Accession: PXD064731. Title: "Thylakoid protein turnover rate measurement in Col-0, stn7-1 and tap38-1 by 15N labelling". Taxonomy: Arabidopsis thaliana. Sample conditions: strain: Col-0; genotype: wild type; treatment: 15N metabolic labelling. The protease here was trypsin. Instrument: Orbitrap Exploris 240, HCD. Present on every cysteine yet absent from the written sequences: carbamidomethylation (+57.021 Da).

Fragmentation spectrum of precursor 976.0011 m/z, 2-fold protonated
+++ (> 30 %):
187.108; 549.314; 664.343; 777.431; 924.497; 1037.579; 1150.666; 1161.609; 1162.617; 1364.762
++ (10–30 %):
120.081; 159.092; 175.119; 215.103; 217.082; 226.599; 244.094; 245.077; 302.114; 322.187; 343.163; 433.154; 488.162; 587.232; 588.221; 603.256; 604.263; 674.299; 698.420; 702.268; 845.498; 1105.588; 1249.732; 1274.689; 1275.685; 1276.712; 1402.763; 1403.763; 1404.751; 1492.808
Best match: DVN(+0.98)EQDVLLFIDNIFR
How sure: 0.95
Competing matches: none close
Mods: deamidation on N3; Molecular formula: C88H135N21O29; Calculated mass: 1949.9735 Da; Explained intensity: 65%; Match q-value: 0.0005; Taxon: Arabidopsis thaliana; Neutral mass: 1949.988 Da; Stretches of unproven order: D1-V2, N3-E4, N13-I14
Fragment matches:
ion	m/z
y7	924.497
y9	1150.666
y8	1037.579
a2	187.108
y6	777.431
y4	549.314
y11	1364.762
y5	664.343
y1	175.119
y10	1249.732
internal N(+0.98)EQD	488.162
F immonium	120.081
internal QD	244.094
y12	1492.808
b2	215.103
b5	587.232
internal N(+0.98)E	245.077
internal QDV	343.163
y2	322.187
internal N(+0.98)E-28	217.082